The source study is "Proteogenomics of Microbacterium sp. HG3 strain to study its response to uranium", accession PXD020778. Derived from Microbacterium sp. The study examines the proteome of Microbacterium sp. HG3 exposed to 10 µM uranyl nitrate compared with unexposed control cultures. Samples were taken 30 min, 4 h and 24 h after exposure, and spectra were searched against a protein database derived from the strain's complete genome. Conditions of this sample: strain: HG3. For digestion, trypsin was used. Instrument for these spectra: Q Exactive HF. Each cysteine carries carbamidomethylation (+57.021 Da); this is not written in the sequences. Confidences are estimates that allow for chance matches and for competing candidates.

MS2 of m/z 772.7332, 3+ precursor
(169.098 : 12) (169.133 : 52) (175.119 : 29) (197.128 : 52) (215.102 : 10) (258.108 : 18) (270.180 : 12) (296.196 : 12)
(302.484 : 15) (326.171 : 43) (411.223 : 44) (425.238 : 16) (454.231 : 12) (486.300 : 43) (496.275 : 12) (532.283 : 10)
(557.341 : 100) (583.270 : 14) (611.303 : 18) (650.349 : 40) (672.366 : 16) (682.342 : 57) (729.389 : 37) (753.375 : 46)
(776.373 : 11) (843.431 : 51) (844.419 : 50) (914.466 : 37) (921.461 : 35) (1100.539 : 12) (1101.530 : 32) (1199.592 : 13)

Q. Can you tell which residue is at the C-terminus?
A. Arginine (R)

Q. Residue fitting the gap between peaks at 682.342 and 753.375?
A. Gap 71.033: alanine (A), residue mass 71.037.

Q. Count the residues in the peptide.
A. A total of 24 residues.

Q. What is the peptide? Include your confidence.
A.
1) AADPVEVAPAPVVDAANGDAPLTR	0.99

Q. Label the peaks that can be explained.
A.
169.098 int AP
169.133 int PV-CO
175.119 y1
197.128 int PV
215.102 int VD
258.108 b3
296.196 int PVV
326.171 int PVE
411.223 int PVVD
425.238 int PVEV
454.231 b5
486.300 y4
496.275 int PVEVA
557.341 y5
583.270 b6
672.366 y6
682.342 b7
729.389 y7
753.375 b8
843.431 y8
914.466 y9
921.461 b10
1100.539 y11
1199.592 y12